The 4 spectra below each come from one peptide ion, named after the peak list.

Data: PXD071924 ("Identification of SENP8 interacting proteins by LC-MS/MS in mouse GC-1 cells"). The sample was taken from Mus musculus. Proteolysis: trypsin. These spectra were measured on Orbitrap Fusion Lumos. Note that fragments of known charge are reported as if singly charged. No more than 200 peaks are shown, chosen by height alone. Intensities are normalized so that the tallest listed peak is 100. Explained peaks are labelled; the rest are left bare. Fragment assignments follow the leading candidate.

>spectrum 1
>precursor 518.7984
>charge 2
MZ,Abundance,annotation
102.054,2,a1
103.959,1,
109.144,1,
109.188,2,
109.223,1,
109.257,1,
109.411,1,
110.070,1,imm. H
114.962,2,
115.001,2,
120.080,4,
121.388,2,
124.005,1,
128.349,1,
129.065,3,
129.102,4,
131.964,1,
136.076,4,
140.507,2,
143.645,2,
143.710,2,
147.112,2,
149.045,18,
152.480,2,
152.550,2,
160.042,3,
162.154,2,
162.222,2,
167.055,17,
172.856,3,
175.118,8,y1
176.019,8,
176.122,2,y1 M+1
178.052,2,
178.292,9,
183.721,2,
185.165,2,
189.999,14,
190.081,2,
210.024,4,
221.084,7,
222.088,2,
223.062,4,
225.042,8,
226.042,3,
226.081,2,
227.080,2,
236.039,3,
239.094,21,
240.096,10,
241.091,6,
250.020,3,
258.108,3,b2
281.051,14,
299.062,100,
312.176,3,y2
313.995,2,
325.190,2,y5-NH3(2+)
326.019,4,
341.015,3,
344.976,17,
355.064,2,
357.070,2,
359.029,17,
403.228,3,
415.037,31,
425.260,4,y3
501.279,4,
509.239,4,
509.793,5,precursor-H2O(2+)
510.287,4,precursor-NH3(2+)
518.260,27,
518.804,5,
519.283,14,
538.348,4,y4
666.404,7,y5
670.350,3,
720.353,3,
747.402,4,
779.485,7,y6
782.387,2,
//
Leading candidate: EQIQLLHR
Posterior probability: 90%

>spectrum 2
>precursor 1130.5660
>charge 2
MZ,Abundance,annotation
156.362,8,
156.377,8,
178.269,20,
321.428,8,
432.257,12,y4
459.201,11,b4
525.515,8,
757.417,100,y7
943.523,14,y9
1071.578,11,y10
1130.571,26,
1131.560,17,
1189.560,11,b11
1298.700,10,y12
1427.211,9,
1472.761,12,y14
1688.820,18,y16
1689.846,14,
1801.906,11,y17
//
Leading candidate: C(cam)GLQLTDSSQVQSVPLDSGLR
Posterior probability: 90%

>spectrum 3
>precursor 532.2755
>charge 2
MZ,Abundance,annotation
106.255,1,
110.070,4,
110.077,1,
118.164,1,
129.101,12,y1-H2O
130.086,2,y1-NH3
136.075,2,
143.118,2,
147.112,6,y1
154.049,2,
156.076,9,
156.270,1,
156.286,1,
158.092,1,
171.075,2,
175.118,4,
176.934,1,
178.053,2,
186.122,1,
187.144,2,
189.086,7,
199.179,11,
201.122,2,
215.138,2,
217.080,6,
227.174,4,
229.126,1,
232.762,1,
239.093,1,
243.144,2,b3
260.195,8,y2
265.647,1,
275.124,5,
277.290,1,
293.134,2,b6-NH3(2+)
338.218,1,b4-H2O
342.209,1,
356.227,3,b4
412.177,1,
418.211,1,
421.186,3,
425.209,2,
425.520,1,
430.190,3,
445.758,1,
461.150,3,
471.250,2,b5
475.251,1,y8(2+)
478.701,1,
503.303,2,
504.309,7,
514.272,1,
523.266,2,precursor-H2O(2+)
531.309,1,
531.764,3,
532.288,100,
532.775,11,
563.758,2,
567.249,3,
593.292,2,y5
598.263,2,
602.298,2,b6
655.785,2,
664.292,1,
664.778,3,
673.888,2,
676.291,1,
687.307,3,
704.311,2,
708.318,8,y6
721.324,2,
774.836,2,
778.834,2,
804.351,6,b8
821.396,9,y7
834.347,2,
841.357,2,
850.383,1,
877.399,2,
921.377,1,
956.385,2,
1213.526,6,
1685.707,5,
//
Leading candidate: GGKLDMSDLK
Posterior probability: 99%

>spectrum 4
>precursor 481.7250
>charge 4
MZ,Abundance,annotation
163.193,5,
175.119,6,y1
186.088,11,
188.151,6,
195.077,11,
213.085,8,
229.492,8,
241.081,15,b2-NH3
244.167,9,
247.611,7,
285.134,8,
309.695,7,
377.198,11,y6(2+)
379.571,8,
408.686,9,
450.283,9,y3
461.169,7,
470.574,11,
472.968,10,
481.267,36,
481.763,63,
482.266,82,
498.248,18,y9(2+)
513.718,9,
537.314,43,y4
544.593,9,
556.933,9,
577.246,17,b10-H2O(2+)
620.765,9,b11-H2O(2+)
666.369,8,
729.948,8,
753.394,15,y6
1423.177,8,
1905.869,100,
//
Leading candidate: QEEERQEGGQSESFKR
Posterior probability: 90%